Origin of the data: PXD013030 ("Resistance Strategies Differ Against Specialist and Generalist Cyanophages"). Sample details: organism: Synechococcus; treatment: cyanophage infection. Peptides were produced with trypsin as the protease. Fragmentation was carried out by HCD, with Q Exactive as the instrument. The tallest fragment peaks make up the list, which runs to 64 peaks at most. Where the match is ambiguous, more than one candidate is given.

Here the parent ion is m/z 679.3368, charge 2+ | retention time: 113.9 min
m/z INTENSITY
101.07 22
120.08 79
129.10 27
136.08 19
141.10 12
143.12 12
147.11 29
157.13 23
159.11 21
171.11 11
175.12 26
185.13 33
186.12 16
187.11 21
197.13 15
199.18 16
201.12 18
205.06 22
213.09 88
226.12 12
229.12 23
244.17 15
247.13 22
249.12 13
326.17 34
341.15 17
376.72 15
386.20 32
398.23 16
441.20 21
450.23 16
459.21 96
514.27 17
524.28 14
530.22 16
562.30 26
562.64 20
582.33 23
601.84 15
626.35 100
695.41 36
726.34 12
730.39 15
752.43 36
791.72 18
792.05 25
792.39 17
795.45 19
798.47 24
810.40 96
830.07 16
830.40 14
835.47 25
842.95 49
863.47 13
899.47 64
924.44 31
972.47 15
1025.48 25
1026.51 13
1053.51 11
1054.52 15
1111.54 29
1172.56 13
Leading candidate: [+57.0215]-KAEPVLGM[+15.9949]PDLD - 55%; K[+57.0215]AEPVLGM[+15.9949]PDLD - 25%; another sequence or form - 20%
The doubt is over which residue is modified.
Observed mass: 1356.659 Da
Annotated peaks, taking the likeliest candidate:
ion	m/z
y2 +LD	247.13
y4 +PD	459.21
y9	972.47
y11 +AE	1172.56
b1 +[+57.0215]-K	186.12
b3 +AE	386.20
b5 +PV	582.33
b6 +L	695.41
b7 +G	752.43
b7 2+	376.72
b8 +M[+15.9949]	899.47
b8 2+	450.23
b10 +PD	1111.54
y2-H2O	229.12
y4-H2O	441.20
b8-CH4SO	835.47
int. EPV	326.17
int. PVLGM[+15.9949]	514.27